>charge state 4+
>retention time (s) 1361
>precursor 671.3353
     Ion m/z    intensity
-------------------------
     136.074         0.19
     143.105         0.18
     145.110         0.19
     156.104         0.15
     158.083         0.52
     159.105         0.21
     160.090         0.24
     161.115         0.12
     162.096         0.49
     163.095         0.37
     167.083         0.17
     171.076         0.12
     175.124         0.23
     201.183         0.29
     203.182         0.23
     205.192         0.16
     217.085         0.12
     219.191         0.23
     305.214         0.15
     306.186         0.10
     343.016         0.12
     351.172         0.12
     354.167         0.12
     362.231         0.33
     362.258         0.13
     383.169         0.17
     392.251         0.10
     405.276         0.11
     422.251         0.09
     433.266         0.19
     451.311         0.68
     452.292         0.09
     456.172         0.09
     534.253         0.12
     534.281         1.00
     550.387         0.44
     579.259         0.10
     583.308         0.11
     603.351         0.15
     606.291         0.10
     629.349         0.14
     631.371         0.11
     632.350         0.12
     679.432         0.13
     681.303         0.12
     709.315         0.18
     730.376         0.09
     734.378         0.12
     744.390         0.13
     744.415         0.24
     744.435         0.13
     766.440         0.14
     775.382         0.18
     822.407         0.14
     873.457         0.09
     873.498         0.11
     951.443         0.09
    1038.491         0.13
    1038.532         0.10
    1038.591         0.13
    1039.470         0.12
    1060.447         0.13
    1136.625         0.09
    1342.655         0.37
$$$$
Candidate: [iTRAQ8plex]-GGDPLENQDQTSGPSESEVK[iTRAQ8plex] 90%
Mods: an iTRAQ 8-plex tag on the N-terminus and an iTRAQ 8-plex tag on K20
Chemical formula: C97[13C]14H180N30[15N]2O44
Calculated monoisotopic mass: 2681.3242 Da
Share of listed intensity explained: 28%
Backbone bonds with an ion: 8 of 19
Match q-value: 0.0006
Protein match: RING-type domain-containing protein (SCAF11, A0ABI8AL76)
Taxon: Felis catus
Precursor neutral mass: 2681.312 Da
Order not shown by the fragments: G2-D3, P4-L5, N7-S12, G13-S17
Interpreted peaks: cleaved tag = 305.214 | b1+ = 362.231 | y1+ = 451.311 | b3+ = 534.281 | y2+ = 550.387 | y3+ = 679.432 | b5+ = 744.415 | y12-H2O++ = 775.382 | b6+ = 873.457 | y8+ = 1136.625

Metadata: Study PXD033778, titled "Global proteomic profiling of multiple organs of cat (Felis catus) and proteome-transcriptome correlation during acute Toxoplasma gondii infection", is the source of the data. The specimen is from Felis catus. Conditions of this sample: time: 7 days post-infection. The protein sample was treated with trypsin for digestion. Instrument: TripleTOF 5600.